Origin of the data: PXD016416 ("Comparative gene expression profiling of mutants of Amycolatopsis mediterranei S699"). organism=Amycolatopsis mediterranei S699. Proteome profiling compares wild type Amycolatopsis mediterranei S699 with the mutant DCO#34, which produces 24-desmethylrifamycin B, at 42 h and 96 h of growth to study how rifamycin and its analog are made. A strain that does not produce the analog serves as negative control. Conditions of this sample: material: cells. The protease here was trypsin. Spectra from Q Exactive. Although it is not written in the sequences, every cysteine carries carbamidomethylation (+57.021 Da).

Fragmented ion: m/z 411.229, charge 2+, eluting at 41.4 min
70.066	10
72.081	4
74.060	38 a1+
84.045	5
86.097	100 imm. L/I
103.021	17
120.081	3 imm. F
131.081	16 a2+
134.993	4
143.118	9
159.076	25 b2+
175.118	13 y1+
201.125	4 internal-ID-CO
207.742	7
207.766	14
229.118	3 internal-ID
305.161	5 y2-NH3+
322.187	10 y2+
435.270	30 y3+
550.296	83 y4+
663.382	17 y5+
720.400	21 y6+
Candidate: TGIDIFR
Chance of being right: 0.99
Not ruled out: none in contention
Mods: none | Intensity explained: 84% | Bond coverage: 6 of 6 | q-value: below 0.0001 | Protein match: Pyruvate carboxylase (RAM_08940, A0A9R0NT92) | Protein positions: 631-637 | Protein's organism: Amycolatopsis mediterranei | Precursor neutral mass: 820.443 Da